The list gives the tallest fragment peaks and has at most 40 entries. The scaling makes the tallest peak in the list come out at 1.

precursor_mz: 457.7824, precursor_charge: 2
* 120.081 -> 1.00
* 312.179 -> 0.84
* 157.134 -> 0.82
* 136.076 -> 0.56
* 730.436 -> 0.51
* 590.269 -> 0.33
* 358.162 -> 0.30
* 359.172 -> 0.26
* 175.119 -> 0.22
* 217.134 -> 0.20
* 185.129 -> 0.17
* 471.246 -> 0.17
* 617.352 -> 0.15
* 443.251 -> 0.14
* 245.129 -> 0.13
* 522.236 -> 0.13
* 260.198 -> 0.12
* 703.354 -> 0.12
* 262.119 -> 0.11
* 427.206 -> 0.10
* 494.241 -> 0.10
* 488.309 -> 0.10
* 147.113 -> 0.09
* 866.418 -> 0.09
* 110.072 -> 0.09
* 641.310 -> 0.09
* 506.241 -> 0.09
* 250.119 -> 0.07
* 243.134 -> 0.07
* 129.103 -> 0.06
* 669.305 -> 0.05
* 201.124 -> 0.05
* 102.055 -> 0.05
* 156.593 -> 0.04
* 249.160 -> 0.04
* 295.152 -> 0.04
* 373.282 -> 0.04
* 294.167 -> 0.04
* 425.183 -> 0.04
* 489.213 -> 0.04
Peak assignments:
mz,ion
102.06,imm. E
129.10,y1-18
147.11,y1
157.13,a2
185.13,b2
260.20,y2
358.16,internal LED
373.28,y3
471.25,internal ILED
488.31,y4
617.35,y5
730.44,y6
Peptide: AILEDIIK 0.99
Elemental formula: C42H75N9O13
Monoisotopic mass: 913.5484 Da
Explained intensity: 34%
Bonds covered: 6 of 7
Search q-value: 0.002
From protein: Long-chain-fatty-acid--CoA ligase 1b isoform X1 (acsl1b, A0AC58H651)
Position in protein: 632-639
Organism: Danio rerio
Another precursor seems to contribute: FPFNYIYDHR/3 at m/z 457.89, with y1 175.12, b2 245.13, y2 312.18, y3 427.21, b4 506.24, y4 590.27, b5 669.31, y5 703.35, y6 866.42

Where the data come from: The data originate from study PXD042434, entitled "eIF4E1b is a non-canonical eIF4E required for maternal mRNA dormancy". This sample is of Danio rerio origin. Proteolytic enzyme: trypsin. Fragmented by HCD.